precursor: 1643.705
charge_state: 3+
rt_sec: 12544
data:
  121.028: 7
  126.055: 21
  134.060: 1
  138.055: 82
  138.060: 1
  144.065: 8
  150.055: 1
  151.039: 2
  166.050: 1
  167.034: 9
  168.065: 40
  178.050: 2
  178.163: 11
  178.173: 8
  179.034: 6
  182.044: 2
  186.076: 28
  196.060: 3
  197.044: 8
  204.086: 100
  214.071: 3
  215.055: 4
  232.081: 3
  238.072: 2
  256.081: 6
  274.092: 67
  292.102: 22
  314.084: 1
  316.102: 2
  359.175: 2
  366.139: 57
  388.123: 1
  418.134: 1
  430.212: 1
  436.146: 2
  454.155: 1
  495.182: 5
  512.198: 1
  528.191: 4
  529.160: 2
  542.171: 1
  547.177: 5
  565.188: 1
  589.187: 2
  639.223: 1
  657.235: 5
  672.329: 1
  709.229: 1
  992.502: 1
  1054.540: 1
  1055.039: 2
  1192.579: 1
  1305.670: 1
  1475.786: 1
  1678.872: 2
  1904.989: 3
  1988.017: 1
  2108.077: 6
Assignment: unknown

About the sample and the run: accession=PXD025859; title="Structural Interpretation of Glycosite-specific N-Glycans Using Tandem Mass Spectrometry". Experimental condition: organism: Mus musculus; material: brain; treatment: untreated; extract: C18 desalting, MAX then HILIC glycopeptide enrichment. Cleaved with trypsin. These are HCD spectra acquired on Orbitrap Fusion Lumos.